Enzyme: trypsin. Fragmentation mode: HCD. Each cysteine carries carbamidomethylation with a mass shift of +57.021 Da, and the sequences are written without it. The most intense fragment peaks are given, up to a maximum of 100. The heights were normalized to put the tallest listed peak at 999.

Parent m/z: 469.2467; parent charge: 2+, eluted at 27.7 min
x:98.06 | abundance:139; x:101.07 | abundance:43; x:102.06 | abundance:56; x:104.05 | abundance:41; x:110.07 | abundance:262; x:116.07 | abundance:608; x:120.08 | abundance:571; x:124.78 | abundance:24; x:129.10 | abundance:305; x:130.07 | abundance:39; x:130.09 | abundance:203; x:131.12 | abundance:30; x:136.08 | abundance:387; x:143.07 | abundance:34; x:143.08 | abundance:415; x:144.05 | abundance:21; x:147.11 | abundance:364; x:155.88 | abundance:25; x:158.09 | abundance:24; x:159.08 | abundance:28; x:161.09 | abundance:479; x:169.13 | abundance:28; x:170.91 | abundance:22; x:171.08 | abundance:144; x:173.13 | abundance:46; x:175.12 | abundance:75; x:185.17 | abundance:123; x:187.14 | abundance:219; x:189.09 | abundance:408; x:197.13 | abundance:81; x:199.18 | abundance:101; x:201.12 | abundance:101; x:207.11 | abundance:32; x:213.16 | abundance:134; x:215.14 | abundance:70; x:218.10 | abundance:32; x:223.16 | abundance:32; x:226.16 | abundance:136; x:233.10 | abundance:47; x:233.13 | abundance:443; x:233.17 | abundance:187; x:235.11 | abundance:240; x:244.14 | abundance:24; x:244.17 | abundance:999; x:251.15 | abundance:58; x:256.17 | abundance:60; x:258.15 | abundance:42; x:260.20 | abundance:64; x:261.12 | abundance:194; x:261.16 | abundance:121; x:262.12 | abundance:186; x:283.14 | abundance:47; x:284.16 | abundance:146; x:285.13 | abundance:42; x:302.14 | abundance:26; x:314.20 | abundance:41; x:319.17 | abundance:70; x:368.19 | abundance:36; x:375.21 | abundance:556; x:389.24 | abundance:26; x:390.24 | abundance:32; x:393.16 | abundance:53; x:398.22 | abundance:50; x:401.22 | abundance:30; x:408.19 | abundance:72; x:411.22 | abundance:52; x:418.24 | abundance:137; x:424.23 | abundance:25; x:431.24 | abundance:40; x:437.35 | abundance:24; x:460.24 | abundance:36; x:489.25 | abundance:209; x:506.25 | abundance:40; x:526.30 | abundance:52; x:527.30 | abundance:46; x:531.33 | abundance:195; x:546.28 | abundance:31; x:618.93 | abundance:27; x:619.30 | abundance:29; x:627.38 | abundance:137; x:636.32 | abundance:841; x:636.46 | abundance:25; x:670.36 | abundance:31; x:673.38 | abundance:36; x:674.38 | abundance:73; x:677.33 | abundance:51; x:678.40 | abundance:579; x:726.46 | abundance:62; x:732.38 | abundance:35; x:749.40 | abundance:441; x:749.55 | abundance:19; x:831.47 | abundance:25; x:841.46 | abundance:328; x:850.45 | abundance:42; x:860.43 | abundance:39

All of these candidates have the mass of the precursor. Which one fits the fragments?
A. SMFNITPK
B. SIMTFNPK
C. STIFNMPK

C

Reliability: near certain
Fragment matches:
104.05: immonium M
120.08: immonium F
129.10: y1-H2O
130.09: y1-NH3
147.11: y1
161.09: a2
171.08: b2-H2O
187.14: internal-TI-CO
189.09: b2
197.13: internal-TI-H2O
215.14: internal-TI
226.16: y2-H2O
233.17: internal-IF-CO
244.17: y2
261.16: internal-IF
262.12: internal-FN
284.16: b3-H2O
375.21: y3
393.16: internal-FNM
460.24: precursor-H2O²⁺
489.25: y4
506.25: internal-IFNM
636.32: y5
732.38: y6-NH3
749.40: y6
850.45: y7